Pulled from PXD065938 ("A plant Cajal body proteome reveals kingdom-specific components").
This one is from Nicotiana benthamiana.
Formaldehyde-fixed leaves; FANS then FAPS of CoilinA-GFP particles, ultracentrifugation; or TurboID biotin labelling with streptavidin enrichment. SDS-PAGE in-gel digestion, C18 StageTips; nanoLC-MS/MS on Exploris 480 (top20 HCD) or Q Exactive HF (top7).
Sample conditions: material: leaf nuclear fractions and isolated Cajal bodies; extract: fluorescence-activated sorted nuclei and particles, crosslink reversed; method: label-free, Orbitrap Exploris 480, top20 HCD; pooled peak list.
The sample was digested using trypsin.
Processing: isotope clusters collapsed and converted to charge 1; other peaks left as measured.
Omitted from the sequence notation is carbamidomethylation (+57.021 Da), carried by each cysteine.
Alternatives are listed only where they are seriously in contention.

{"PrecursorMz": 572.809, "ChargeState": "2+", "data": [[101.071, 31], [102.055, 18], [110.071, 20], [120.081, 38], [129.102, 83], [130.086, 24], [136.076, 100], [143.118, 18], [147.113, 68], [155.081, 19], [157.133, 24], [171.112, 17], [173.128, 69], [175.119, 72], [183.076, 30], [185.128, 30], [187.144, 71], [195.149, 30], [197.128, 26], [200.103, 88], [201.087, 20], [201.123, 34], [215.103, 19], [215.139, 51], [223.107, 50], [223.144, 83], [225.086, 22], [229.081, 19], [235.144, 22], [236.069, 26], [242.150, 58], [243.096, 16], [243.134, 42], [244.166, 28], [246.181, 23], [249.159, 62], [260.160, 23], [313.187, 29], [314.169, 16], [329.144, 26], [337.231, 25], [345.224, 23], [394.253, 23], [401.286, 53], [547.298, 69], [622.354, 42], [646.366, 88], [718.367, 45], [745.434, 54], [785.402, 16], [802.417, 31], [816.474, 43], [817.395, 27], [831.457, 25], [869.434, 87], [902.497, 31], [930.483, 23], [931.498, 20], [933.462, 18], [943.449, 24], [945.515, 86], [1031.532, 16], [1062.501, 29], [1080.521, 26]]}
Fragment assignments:
547.30  y5+
646.37  y6+
745.43  y7+
816.47  y8+
945.52  y9+
200.10  b2+
329.14  b3+
183.08  b2-NH3+
101.07  immonium Q
102.06  immonium E
120.08  immonium F
Putative peptide: AQEAVVGARPF (very strong, 99%)
Formula: C51H81N15O15; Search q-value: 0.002; Measured neutral mass: 1143.603 Da; Specificity: one end was not made by the enzyme; Residues whose order the peaks leave open: A1-Q2, G7-F11